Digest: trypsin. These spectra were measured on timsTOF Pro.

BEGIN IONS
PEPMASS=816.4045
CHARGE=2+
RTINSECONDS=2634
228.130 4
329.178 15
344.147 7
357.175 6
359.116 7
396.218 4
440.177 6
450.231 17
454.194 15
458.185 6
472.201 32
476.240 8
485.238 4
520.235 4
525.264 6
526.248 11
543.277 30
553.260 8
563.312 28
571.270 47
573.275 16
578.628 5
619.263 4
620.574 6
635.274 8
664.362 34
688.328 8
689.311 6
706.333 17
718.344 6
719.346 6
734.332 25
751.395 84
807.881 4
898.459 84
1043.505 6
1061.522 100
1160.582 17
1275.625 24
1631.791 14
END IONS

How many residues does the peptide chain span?
15 residues.

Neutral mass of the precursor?
It is 1630.794 Da, since (m/z − 1.00728) × 2 gives that value.

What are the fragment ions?
mz,ion
450.23,y4
563.31,y5
664.36,y6
751.40,y7
898.46,y8
1061.52,y9
1160.58,y10
1275.63,y11
357.18,b4
472.20,b5
571.27,b6
734.33,b7
1043.51,y9-H2O
454.19,b5-H2O
553.26,b6-H2O
329.18,a4
543.28,a6
706.33,a7
807.88,parent-NH3^2
1631.79,parent

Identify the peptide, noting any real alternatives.
GGLEDVYFSTLSSTR (prob. 90%)

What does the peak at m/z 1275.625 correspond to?
The peak at m/z 1275.625 is the ion y11, which here means the last 11 residues (DVYFSTLSSTR), charge 1+.

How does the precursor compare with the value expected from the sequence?
Compared with the calculated m/z (816.3992), the error amounts to +6.5 ppm.